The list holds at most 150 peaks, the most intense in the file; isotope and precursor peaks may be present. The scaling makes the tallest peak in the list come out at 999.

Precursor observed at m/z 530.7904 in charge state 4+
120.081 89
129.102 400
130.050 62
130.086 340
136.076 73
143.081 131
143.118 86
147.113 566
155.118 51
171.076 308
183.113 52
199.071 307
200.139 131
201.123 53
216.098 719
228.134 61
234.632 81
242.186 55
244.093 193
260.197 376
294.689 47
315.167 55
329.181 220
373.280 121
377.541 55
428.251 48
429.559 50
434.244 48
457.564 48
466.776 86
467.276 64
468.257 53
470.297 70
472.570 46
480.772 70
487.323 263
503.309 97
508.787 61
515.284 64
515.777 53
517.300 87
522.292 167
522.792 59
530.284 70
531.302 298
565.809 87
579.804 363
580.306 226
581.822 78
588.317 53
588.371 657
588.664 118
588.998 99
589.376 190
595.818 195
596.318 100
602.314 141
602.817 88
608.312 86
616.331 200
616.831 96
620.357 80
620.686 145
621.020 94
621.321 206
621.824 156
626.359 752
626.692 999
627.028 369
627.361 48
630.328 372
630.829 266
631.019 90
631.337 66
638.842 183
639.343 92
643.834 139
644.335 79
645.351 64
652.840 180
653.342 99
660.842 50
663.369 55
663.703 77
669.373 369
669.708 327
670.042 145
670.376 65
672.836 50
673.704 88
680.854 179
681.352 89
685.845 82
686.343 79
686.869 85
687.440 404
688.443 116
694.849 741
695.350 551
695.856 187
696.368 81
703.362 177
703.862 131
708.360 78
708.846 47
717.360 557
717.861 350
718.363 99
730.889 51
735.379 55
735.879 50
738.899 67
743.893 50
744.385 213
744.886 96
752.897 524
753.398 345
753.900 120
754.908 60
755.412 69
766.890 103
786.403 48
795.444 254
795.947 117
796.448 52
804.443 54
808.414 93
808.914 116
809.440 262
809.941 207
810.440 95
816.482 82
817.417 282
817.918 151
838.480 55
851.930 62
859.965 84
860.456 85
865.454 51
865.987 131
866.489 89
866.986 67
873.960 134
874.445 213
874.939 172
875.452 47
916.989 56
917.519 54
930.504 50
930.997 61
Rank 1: [+57.0215]-GEIRVGSRYQTEVTNLLK - 0.70
Measured neutral mass: 2119.132 Da
Peaks accounted for:
* 129.10 = y1-H2O
* 130.09 = y1-NH3
* 136.08 = immonium Y
* 147.11 = y1
* 183.11 = internal VT-H2O
* 200.14 = internal NL-CO
* 201.12 = internal VT
* 216.10 = a2
* 228.13 = internal NL
* 242.19 = y2-H2O
* 244.09 = b2
* 260.20 = y2
* 294.69 = y5++
* 315.17 = internal VTN
* 329.18 = a3
* 373.28 = y3
* 428.25 = internal VTNL
* 470.30 = y4-NH3
* 487.32 = y4
* 588.37 = y5
* 588.66 = y15+++
* 589.00 = y15+++ isotope
* 589.38 = y5 isotope
* 602.31 = b10++
* 602.82 = b10++ isotope
* 626.36 = y16+++
* 626.69 = y16+++ isotope
* 627.03 = y16+++ 2nd isotope
* 627.36 = y16+++ 3rd isotope
* 643.83 = b11-H2O++
* 644.34 = b11-H2O++ isotope
* 652.84 = b11++
* 653.34 = b11++ isotope
* 669.37 = b6
* 670.38 = b6 isotope
* 687.44 = y6
* 688.44 = y6 isotope
* 708.36 = b12-H2O++
* 708.85 = b12-NH3++
* 717.36 = b12++
* 717.86 = b12++ isotope
* 718.36 = b12++ 2nd isotope
* 766.89 = b13++
* 804.44 = y14++
* 808.41 = b14-H2O++
* 808.91 = b14-H2O++ isotope
* 816.48 = y7
* 817.42 = b14++
* 817.92 = b14++ isotope
* 874.45 = b15++
* 874.94 = b15++ isotope

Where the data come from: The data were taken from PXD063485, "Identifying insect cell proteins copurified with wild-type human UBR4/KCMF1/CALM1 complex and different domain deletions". The analysed material came from Trichoplusia ni. Recorded for this sample: strain: High Five cells; material: purified recombinant human UBR4/KCMF1/CALM1 complex with copurified insect proteins; extract: HisTrap affinity and size-exclusion purification. Cleavage enzyme: trypsin. Instrument and fragmentation method: Orbitrap Exploris 480, HCD.